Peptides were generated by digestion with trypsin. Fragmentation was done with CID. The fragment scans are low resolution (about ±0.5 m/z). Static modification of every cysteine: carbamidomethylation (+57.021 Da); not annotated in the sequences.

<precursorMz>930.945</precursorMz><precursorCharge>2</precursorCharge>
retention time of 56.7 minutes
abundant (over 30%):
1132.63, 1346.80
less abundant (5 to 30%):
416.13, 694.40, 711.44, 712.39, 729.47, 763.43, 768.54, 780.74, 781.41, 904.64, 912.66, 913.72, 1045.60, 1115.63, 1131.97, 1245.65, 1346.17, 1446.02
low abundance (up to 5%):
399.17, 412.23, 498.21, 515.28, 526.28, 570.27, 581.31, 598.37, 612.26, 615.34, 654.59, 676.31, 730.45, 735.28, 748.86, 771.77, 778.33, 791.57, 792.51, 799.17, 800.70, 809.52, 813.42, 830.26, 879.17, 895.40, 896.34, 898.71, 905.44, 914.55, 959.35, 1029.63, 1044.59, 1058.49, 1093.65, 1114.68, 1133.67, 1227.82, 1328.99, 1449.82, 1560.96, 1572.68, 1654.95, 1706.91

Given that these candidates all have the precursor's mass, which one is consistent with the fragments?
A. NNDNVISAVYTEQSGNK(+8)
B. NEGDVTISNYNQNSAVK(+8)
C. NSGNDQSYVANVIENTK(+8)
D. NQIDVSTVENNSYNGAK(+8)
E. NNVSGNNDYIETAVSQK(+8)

Candidate B: NEGDVTISNYNQNSAVK(+8).

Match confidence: firm, 99%
Interpreted peaks: 1132.63 -> y10, 1346.80 -> y12, 780.74 -> y14^2, 1245.65 -> y11, 1045.60 -> y9, 768.54 -> y7, 1115.63 -> y10-NH3, 729.47 -> b7, 711.44 -> b7-H2O, 416.13 -> b4, 515.28 -> b5, 1114.68 -> y10-H2O, 1560.96 -> y14, 809.52 -> y15^2, 1706.91 -> b16, 1449.82 -> b13, 1227.82 -> y11-H2O, 1133.67 -> y10 13C, 598.37 -> b6-H2O, 526.28 -> y5, 654.59 -> y6, 498.21 -> b5-NH3, 412.23 -> y4, 1093.65 -> b10, 730.45 -> b7 13C, 399.17 -> b4-NH3